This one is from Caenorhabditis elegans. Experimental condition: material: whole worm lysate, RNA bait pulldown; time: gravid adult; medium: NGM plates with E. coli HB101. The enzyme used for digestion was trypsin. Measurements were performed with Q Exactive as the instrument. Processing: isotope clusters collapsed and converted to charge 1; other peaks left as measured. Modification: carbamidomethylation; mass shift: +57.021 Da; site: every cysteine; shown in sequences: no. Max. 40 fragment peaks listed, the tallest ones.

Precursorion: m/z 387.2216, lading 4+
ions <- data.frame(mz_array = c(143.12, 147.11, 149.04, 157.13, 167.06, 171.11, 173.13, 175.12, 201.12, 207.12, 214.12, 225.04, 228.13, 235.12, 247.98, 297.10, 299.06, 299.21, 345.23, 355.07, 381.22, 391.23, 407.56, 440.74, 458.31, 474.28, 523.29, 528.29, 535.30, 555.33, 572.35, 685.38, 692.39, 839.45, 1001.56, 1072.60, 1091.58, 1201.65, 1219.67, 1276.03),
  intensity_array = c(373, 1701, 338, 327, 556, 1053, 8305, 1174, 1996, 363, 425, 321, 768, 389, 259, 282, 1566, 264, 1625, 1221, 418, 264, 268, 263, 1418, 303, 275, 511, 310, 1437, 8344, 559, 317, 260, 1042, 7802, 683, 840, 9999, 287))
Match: LGGVFAVRPNPGPHK 0.99
PTMs: none
Formula: C71H112N22O17
Theoretical neutral mass: 1544.8576 Da
Precursor mass error: -0.2 ppm
Intensity explained: 43%
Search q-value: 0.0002
Protein's organism: Caenorhabditis elegans
Order taken from the database: L1-G2, V7-N10, P11-G12, P13-H14
Annotated peaks: 143.12 a2; 147.11 y1; 171.11 b2; 207.12 internal-PH-28; 214.12 internal-GGV; 228.13 b3; 235.12 internal-PH; 381.22 y3; 474.28 internal-FAVR; 528.29 y10-17(2+); 535.30 y5; 1001.56 y9; 1072.60 y10; 1219.67 y11